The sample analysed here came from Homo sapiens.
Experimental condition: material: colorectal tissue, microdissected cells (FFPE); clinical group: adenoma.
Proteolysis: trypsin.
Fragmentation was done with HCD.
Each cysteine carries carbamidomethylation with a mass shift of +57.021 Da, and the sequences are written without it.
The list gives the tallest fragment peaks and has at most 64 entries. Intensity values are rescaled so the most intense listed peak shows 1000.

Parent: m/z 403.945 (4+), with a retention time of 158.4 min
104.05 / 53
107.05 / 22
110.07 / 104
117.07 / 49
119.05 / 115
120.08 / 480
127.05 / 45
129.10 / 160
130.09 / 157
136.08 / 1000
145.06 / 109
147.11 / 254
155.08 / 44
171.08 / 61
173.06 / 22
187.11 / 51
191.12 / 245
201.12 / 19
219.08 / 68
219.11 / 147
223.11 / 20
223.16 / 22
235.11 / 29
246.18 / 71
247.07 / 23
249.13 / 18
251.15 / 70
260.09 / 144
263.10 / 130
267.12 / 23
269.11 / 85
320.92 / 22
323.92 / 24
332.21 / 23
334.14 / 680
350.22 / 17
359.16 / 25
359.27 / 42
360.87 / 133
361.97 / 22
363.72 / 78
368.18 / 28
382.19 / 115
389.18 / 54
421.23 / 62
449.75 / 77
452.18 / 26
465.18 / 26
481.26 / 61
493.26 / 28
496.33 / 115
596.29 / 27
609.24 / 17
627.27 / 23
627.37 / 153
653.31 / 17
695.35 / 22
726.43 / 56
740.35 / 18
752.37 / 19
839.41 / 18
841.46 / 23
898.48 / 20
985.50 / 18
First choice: AFDMYSGDVMHLVK, probability 0.99
PTMs: none | Calculated mass: 1611.7425 Da | Cleavages seen: 12 of 13 | Order taken from the database: A1-F2
Ion assignments:
104.05 / 53 "M immonium"
107.05 / 22 "none"
110.07 / 104 "H immonium"
117.07 / 49 "internal SG-28"
119.05 / 115 "none"
120.08 / 480 "F immonium"
127.05 / 45 "internal SG-18"
129.10 / 160 "y1-18"
130.09 / 157 "y1-17"
136.08 / 1000 "Y immonium"
145.06 / 109 "internal SG"
147.11 / 254 "y1"
155.08 / 44 "none"
171.08 / 61 "none"
173.06 / 22 "internal GD"
187.11 / 51 "none"
191.12 / 245 "a2"
201.12 / 19 "none"
219.08 / 68 "internal DM-28"
219.11 / 147 "b2"
223.11 / 20 "none"
223.16 / 22 "internal HL-28"
235.11 / 29 "internal FD-28"
246.18 / 71 "y2"
247.07 / 23 "internal DM"
249.13 / 18 "none"
251.15 / 70 "internal HL"
260.09 / 144 "internal SGD"
263.10 / 130 "internal FD"
267.12 / 23 "none"
269.11 / 85 "internal MH"
320.92 / 22 "none"
323.92 / 24 "none"
332.21 / 23 "none"
334.14 / 680 "b3"
350.22 / 17 "internal HLV"
359.16 / 25 "internal SGDV"
359.27 / 42 "y3"
360.87 / 133 "none"
361.97 / 22 "none"
363.72 / 78 "y6^2+"
368.18 / 28 "internal VMH"
382.19 / 115 "internal MHL"
389.18 / 54 "none"
421.23 / 62 "y7^2+"
449.75 / 77 "y8^2+"
452.18 / 26 "none"
465.18 / 26 "b4"
481.26 / 61 "internal VMHL"
493.26 / 28 "y9^2+"
496.33 / 115 "y4"
596.29 / 27 "none"
609.24 / 17 "none"
627.27 / 23 "none"
627.37 / 153 "y5"
653.31 / 17 "none"
695.35 / 22 "none"
726.43 / 56 "y6"
740.35 / 18 "none"
752.37 / 19 "none"
839.41 / 18 "none"
841.46 / 23 "y7"
898.48 / 20 "y8"
985.50 / 18 "y9"